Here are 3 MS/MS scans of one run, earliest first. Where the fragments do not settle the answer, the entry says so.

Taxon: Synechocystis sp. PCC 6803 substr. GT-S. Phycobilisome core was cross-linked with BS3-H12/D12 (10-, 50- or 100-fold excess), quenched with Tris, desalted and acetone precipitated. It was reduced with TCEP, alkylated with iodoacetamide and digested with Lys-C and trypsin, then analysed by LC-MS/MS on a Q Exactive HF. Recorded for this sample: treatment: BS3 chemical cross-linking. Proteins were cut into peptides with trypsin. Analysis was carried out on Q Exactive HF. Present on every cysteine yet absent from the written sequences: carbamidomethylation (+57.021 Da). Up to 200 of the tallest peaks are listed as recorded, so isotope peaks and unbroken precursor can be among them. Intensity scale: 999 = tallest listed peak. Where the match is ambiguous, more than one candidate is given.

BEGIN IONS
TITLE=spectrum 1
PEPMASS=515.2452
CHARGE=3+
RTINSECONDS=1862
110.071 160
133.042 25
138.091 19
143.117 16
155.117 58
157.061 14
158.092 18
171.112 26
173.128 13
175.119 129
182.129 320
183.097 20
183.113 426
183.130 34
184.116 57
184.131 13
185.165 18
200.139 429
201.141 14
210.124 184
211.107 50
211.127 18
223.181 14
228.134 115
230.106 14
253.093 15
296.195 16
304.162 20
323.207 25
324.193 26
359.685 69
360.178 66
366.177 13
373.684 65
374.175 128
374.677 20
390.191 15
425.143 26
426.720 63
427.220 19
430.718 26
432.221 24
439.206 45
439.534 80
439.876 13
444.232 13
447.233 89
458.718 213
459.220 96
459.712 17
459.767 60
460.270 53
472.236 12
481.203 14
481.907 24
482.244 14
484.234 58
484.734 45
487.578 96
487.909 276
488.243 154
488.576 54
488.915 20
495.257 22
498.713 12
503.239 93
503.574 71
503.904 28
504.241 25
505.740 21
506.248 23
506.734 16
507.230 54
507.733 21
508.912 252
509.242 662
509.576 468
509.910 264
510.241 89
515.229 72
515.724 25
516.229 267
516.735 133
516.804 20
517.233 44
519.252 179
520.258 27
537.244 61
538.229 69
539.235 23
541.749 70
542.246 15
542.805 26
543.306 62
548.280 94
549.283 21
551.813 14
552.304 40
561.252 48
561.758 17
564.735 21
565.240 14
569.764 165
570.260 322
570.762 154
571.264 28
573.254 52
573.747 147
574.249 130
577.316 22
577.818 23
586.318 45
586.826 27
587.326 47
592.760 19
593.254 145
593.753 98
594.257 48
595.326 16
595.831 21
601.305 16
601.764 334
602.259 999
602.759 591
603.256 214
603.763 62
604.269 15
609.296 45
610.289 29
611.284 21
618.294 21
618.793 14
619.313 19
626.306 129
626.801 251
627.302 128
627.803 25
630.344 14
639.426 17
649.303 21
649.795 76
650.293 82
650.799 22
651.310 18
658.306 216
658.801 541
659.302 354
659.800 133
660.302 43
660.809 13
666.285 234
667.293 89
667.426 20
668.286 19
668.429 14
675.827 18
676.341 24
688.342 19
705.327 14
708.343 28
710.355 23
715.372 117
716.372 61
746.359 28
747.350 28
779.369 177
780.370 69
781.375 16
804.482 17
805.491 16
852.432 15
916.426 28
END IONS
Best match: QVLGNDHLM(ox)SQER via the M+1 peak, 0.50; alternatively QVLGN(deam)DHLM(ox)SQER, 0.40; alternatively other, 0.10
A deamidated peptide is hard to tell from a heavier isotope of the unmodified one.
Protein match: Phycobilisome 32.1 kDa linker polypeptide, phycocyanin-associated, rod 2 (cpcC2, P73204); Location: 42-54
Fragment matches, assuming the first: {"110.071": "imm(H)", "143.117": "internal LG-CO", "158.092": "y1-NH3", "171.112": "internal LG", "175.119": "y1", "200.139": "a2", "201.141": "a2 iso1", "210.124": "b2-H2O", "211.107": "b2-NH3", "211.127": "b2-H2O iso1", "228.134": "b2", "253.093": "internal DH", "304.162": "y2", "323.207": "b3-H2O", "324.193": "b3-NH3", "366.177": "internal DHL", "373.684": "b7-H2O 2+", "374.175": "b7-NH3 2+", "374.677": "b7-NH3 2+ iso1", "390.191": "y6 2+", "426.720": "y7-CH4SO 2+", "427.220": "y7-CH4SO 2+ iso1", "430.718": "b8-NH3 2+", "432.221": "y3", "439.206": "y11 3+", "458.718": "y7 2+", "459.220": "y7 2+ iso1", "495.257": "b5-NH3", "507.230": "y8-H2O 2+", "507.733": "y8-H2O 2+ iso1", "508.912": "precursor-H2O 3+", "509.242": "precursor-NH3 3+", "509.576": "precursor-NH3 3+ iso1", "509.910": "precursor-NH3 3+ iso2", "510.241": "precursor-NH3 3+ iso3", "519.252": "y4", "520.258": "y4 iso1", "564.735": "y9-NH3 2+", "565.240": "y9-NH3 2+ iso1", "569.764": "y10-CH4SO 2+", "573.254": "y9 2+", "592.760": "y10-H2O 2+", "593.254": "y10-NH3 2+", "593.753": "y10-NH3 2+ iso1", "594.257": "y10-NH3 2+ iso2", "601.764": "y10 2+", "609.296": "b6-H2O", "610.289": "b6-NH3", "611.284": "b11-H2O 2+", "626.306": "y11-CH4SO 2+", "649.303": "y11-H2O 2+", "649.795": "y11-NH3 2+", "650.293": "y11-NH3 2+ iso1", "650.799": "y11-NH3 2+ iso2", "658.306": "y11 2+", "666.285": "y5", "667.293": "y5 iso1", "715.372": "y6-CH4SO", "716.372": "y6-CH4SO iso1", "746.359": "b7-H2O", "779.369": "y6", "780.370": "y6 iso1", "781.375": "y6 iso2", "852.432": "y7-CH4SO", "916.426": "y7"}

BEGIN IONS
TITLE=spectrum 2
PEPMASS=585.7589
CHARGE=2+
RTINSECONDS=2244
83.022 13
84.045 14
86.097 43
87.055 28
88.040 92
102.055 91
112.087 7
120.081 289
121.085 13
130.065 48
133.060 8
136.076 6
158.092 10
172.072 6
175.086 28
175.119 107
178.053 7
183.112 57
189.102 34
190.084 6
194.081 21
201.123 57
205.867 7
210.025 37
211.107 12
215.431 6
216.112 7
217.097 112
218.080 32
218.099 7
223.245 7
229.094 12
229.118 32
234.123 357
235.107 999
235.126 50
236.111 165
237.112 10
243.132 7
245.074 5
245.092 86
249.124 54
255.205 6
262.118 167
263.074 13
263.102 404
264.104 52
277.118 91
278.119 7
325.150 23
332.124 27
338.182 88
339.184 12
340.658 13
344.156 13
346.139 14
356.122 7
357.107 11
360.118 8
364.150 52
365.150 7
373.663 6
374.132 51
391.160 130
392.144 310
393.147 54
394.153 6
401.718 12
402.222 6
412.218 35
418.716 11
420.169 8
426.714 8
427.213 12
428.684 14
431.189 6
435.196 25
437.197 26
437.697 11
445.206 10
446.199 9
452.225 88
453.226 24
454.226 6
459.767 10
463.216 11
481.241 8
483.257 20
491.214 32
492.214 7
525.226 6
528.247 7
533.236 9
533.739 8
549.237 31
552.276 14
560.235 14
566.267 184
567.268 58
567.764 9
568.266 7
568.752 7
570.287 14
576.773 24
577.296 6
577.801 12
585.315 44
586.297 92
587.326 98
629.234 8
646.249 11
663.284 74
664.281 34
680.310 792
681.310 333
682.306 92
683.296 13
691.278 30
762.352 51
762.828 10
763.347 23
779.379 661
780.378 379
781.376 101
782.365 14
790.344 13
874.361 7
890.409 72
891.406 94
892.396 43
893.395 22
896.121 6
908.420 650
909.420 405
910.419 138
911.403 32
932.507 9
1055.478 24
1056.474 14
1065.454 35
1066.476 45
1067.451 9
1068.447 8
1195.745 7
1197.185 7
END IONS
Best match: N(deam)FEVNNNYR, 0.90
Error: -5.9 ppm; Share of listed intensity explained: 75%; Protein match: Photosystem I-associated linker protein CpcL (cpcL, P74625); Location: 96-104
Fragment matches: {"84.045": "imm(E-H2O)", "87.055": "imm(N)", "88.040": "a1", "102.055": "imm(E)", "112.087": "imm(R-NH3)", "120.081": "imm(F)", "121.085": "imm(F) iso1", "136.076": "imm(Y)", "158.092": "y1-NH3", "175.119": "y1", "201.123": "internal EV-CO", "211.107": "internal EV-H2O", "229.094": "internal NN", "229.118": "internal EV", "235.107": "a2", "236.111": "a2 iso1", "237.112": "a2 iso2", "245.092": "b2-H2O", "249.124": "internal FE-CO", "263.102": "b2", "264.104": "b2 iso1", "277.118": "internal FE", "278.119": "internal FE iso1", "338.182": "y2", "339.184": "y2 iso1", "340.658": "y5 2+", "364.150": "a3", "365.150": "a3 iso1", "374.132": "b3-H2O", "392.144": "b3", "393.147": "b3 iso1", "394.153": "b3 iso2", "435.196": "y3-NH3", "446.199": "y7-NH3 2+", "452.225": "y3", "453.226": "y3 iso1", "454.226": "y3 iso2", "463.216": "a4", "491.214": "b4", "492.214": "b4 iso1", "528.247": "y8 2+", "549.237": "y4-NH3", "566.267": "y4", "567.268": "y4 iso1", "568.266": "y4 iso2", "663.284": "y5-NH3", "664.281": "y5-NH3 iso1", "680.310": "y5", "681.310": "y5 iso1", "762.352": "y6-NH3", "779.379": "y6", "780.378": "y6 iso1", "781.376": "y6 iso2", "890.409": "y7-H2O", "908.420": "y7", "909.420": "y7 iso1", "910.419": "y7 iso2"}

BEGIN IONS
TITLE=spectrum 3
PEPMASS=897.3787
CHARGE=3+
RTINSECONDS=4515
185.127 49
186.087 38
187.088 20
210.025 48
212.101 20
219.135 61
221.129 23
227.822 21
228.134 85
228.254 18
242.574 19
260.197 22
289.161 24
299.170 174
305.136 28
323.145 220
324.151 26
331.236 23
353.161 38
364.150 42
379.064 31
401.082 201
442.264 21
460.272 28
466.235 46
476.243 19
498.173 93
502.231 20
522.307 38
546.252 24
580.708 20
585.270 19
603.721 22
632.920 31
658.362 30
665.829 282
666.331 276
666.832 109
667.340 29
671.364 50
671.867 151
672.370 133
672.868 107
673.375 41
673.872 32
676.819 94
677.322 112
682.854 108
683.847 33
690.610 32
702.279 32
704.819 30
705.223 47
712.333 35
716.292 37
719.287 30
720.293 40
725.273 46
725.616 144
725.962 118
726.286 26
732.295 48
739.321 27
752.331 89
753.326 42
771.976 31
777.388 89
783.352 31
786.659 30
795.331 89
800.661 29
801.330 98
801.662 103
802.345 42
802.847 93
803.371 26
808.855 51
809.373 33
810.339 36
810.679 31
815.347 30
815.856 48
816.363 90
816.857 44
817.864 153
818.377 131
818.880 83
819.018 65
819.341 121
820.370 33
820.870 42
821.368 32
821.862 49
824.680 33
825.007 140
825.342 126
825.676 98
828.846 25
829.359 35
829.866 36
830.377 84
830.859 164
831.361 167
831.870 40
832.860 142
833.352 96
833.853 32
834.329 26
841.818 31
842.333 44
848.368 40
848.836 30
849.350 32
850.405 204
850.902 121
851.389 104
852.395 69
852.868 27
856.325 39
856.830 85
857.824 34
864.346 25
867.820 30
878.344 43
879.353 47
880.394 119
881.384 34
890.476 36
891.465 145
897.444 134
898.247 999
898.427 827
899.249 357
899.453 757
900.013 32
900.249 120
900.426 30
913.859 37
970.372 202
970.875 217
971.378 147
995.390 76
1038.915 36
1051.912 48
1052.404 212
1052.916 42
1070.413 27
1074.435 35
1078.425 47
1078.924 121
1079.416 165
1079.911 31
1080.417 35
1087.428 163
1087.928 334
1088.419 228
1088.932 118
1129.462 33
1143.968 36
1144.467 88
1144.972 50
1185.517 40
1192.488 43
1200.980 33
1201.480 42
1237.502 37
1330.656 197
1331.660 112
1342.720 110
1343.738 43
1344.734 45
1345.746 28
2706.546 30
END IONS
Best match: ANHGLSGDARDEANSYLDYAINALS plus an iron(III) ion in place of three protons (+52.911 Da), site not determined, 0.40; alternatively other, 0.60
Fragment matches: {"186.087": "b2", "219.135": "y2", "305.136": "b3-H2O", "323.145": "b3", "324.151": "b3 iso1", "752.331": "b8", "856.325": "b16 2+", "970.372": "b18 2+", "970.875": "b18 2+ iso1", "971.378": "b18 2+ iso2", "1051.912": "b19 2+", "1078.425": "b20-H2O 2+", "1078.924": "b20-NH3 2+", "1079.416": "b20-NH3 2+ iso1", "1079.911": "b20-NH3 2+ iso2", "1080.417": "b20-NH3 2+ iso3", "1087.428": "b20 2+", "1087.928": "b20 2+ iso1", "1143.968": "b21 2+", "1144.467": "b21 2+ iso1", "1144.972": "b21 2+ iso2", "1192.488": "b22-NH3 2+", "1200.980": "b22 2+", "1201.480": "b22 2+ iso1"}